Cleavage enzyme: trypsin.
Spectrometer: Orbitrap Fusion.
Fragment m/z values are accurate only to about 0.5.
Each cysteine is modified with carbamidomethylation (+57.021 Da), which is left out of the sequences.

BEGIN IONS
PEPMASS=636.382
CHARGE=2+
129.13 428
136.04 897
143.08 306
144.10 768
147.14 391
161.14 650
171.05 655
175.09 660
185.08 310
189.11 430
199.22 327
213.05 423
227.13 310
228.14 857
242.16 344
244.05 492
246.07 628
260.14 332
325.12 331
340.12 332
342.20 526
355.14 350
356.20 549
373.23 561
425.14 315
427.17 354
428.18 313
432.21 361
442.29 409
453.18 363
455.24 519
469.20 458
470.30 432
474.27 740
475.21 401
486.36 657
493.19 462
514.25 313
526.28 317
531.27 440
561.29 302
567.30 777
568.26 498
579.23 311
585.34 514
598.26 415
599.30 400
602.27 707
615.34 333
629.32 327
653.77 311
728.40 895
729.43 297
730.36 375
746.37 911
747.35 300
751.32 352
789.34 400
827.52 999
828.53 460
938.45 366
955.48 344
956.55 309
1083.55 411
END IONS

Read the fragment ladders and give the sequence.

With m/z 636.382 and charge 2+, the precursor has a neutral mass of 1270.749 Da.

y fragments, read from the C-terminus, starting with one water and one proton (19.018):
y1 147.14: +128.12 = K/Q
y2 260.14: +113.00 = L/I
y3 373.23: +113.09 = L/I
y4 486.36: +113.13 = L/I
y6 728.40: +242.04 = a gap (could be E + L/I, or K/Q + N, in either order)
y7 827.52: +99.12 = V
y8 955.48: +127.96 = K/Q
y ion 1083.55: +128.07 = a gap (could be K/Q, or A + G, in either order)
The last y ion falls 188.21 short of MH+, which corresponds to a gap (could be G + M, or S + T, in either order)

b fragments, read from the N-terminus, starting with one proton (1.007):
b2 189.11: +188.10 = a gap (could be G + M, or S + T, in either order)
b3 246.07: +56.96 = G

Given the precursor mass, the b ion at 246.07 and the y ion at 955.48 break bonds that are 71.21 apart: A

These steps get as far as <gap 188.10>GA(K/Q)V<gap 242.04>LLL(K/Q), leaving the gaps open. I and L are not distinguished.

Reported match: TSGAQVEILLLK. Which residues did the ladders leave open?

- TS: calculated 188.080, observed 188.10
- EI: calculated 242.127, observed 242.04
Its calculated mass is 1270.750 Da, and the precursor gives 1270.749.

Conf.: 99%
Identified fragments:
147.14,y(1)
161.14,a(2)
171.05,b(2)-H2O
189.11,b(2)
242.16,y(2)-H2O
246.07,b(3)
260.14,y(2)
373.23,y(3)
427.17,b(5)-H2O
486.36,y(4)
728.40,y(6)
729.43,y(6) 13C
827.52,y(7)
828.53,y(7) 13C
955.48,y(8)
1083.55,y(10)